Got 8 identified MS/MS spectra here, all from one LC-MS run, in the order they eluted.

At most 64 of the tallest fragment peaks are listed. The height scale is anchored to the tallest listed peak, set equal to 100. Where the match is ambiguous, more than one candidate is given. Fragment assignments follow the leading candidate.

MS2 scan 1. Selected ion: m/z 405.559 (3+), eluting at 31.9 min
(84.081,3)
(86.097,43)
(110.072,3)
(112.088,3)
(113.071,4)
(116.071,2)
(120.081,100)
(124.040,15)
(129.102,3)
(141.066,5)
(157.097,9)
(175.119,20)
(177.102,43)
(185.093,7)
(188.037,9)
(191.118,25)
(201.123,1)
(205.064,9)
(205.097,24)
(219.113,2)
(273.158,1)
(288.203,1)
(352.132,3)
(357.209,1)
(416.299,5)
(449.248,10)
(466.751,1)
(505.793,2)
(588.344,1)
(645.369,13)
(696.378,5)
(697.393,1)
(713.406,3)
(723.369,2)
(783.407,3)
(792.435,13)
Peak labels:
86.10 Imm-L/I
112.09 Imm-R-NH3
120.08 Imm-F
157.10 internal PS-CO
175.12 y1
177.10 a2
185.09 internal PS
205.10 b2
357.21 y6++
449.25 y8++
505.79 y9++
696.38 y6-NH3
713.41 y6
783.41 y7-NH3
Candidates:
1) GFLPSPGRVER | probable, 90%
Intensity explained: 69%; Bonds covered: 4 of 10; Measured neutral mass: 1213.655 Da

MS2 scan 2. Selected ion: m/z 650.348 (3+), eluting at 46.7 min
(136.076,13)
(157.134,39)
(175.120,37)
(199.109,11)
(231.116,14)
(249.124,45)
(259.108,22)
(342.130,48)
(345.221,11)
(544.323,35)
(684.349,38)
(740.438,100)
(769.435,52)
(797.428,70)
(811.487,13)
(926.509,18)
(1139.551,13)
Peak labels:
175.12 y1
342.13 internal PED
345.22 y3
544.32 y5
684.35 b7
740.44 y7
769.44 a8
797.43 b8
811.49 y8
926.51 y9
Candidates:
1) GGIRDGQLPEDAPVAQIGR | probable, 90%
Intensity explained: 73%; Bonds covered: 8 of 18; Measured neutral mass: 1948.022 Da

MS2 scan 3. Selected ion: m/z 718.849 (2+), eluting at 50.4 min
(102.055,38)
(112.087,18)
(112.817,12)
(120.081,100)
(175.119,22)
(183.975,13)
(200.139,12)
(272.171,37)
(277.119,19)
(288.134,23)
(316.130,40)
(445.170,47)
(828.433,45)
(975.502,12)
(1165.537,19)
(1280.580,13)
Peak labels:
102.06 Imm-E
112.09 Imm-R-NH3
120.08 Imm-F
175.12 y1
272.17 y2
277.12 internal FE
288.13 a3
316.13 b3
445.17 b4
828.43 y8-NH3
975.50 y9-NH3
1165.54 b11
Candidates:
1) (-17.03)-QGFEFGTTTGRPR | probable, 90%
Intensity explained: 90%; Bonds covered: 4 of 12; Measured neutral mass: 1435.683 Da

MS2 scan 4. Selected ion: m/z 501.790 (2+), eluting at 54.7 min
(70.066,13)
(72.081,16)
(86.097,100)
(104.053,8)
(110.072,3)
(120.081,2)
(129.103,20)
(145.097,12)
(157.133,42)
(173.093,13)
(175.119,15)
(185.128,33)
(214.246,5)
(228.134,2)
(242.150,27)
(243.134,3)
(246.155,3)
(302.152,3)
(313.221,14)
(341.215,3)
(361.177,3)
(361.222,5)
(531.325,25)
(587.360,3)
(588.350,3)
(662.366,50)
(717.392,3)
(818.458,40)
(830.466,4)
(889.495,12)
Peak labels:
72.08 Imm-V
86.10 Imm-L/I
104.05 Imm-M
157.13 a2
175.12 y1
185.13 b2
228.13 internal AGV
242.15 b3
302.15 internal MGI
313.22 a4
341.22 b4
361.22 y3
531.33 y5
662.37 y6
818.46 y8
889.50 y9
Candidates:
1) LAGVMGIVSR | probable, 90%
Intensity explained: 81%; Bonds covered: 7 of 9; Measured neutral mass: 1001.565 Da

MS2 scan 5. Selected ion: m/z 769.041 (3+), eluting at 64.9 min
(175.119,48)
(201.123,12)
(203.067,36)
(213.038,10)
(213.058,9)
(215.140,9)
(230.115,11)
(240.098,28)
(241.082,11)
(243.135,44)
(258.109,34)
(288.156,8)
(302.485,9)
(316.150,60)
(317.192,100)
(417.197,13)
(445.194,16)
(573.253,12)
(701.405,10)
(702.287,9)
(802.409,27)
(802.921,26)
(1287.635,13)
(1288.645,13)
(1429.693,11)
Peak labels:
175.12 y1
203.07 b2
215.14 internal LE-CO
230.12 internal SAA
240.10 internal EQ-H2O
243.14 internal LE
258.11 internal EQ
288.16 a3
316.15 b3
317.19 y3
417.20 a4
445.19 b4
573.25 b5
701.41 y6
702.29 b6
802.41 y16++
Candidates:
1) SDLEQEPSSAAGLFGDRIDAAR | probable, 90%
Intensity explained: 80%; Bonds covered: 8 of 21; Measured neutral mass: 2304.101 Da

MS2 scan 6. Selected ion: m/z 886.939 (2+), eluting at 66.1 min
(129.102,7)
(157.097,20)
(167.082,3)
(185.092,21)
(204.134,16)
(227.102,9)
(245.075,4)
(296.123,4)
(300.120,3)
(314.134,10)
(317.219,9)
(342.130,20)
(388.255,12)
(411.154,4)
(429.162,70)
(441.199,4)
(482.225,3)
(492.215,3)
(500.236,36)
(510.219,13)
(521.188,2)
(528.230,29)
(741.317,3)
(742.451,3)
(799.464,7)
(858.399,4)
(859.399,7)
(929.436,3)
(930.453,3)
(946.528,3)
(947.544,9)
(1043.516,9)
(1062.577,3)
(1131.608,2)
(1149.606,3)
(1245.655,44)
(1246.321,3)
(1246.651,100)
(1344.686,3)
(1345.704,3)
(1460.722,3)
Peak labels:
129.10 y1-H2O
157.10 a2
167.08 b2-H2O
185.09 b2
204.13 y2
227.10 internal PE
245.08 internal ED
296.12 b3-H2O
300.12 internal PSD
314.13 b3
317.22 y3
342.13 internal PED
388.26 y4
411.15 b4-H2O
429.16 b4
441.20 internal PEDV
500.24 a5
510.22 b5-H2O
528.23 b5
742.45 y8
799.46 y9
946.53 y10
1245.66 y13
Candidates:
1) SPEDVPSDFGPSAVAIGK | secure, 99%
Intensity explained: 68%; Bonds covered: 10 of 17; Measured neutral mass: 1771.863 Da

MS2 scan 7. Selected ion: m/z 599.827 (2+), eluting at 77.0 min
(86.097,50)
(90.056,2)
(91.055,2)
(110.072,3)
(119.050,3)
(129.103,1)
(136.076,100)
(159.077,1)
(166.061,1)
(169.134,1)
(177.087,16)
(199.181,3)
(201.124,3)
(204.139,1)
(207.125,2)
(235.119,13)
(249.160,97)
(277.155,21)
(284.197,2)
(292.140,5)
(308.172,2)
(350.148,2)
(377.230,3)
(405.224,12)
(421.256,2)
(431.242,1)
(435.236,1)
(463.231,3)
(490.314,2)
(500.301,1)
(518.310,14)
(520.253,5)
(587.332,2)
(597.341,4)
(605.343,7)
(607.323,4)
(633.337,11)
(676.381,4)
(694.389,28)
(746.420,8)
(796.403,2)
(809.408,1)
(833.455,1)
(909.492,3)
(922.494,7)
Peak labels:
86.10 Imm-L/I
90.06 y1
110.07 Imm-H
136.08 Imm-Y
159.08 y2-H2O
177.09 y2
201.12 internal IS
207.13 internal PH-CO
235.12 internal PH
249.16 a2
277.16 b2
284.20 internal GLI
292.14 internal PHG
308.17 internal HGL
350.15 internal DPH
405.22 internal PHGL
421.26 internal HGLI
463.23 internal IDPH
518.31 internal PHGLI
597.34 y6
605.34 internal PHGLIS
676.38 y7-H2O
694.39 y7
796.40 b7
809.41 y8
909.49 b8
922.49 y9
Candidates:
1) YIIDPHGLISA | secure, 99%
Intensity explained: 88%; Bonds covered: 8 of 10; Measured neutral mass: 1197.639 Da

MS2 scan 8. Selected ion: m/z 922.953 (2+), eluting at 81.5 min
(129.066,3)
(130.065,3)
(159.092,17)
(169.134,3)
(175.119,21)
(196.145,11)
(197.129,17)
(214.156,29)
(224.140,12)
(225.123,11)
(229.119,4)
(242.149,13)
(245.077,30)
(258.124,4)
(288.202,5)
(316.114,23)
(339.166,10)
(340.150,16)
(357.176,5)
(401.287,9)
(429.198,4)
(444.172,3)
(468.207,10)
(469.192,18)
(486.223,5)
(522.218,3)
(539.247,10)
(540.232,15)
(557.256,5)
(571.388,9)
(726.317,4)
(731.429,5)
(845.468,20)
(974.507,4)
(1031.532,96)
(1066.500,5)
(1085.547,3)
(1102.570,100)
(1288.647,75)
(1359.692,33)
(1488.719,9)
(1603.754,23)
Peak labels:
129.07 internal AG
159.09 Imm-W
175.12 y1
214.16 a2
224.14 b2-H2O
225.12 b2-NH3
229.12 internal LD
242.15 b2
245.08 internal DE
258.12 internal AW
288.20 y2
316.11 internal DEA
339.17 b3-H2O
340.15 b3-NH3
357.18 b3
401.29 y3
429.20 internal LDEA
468.21 b4-H2O
469.19 b4-NH3
486.22 b4
539.25 b5-H2O
540.23 b5-NH3
557.26 b5
571.39 y5
726.32 b6-NH3
731.43 y6
845.47 y7
974.51 y8
1031.53 y9
1085.55 y10-NH3
1102.57 y10
1288.65 y11
1359.69 y12
1488.72 y13
1603.75 y14
Candidates:
1) QLDEAWAGENC(+57.02)GLLLR | secure, 99%
Intensity explained: 93%; Bonds covered: 13 of 15; Measured neutral mass: 1843.891 Da

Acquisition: The sample material stems from Microbacterium sp. Experimental condition: strain: HG3. The protease used was trypsin. Spectrometer: Q Exactive HF.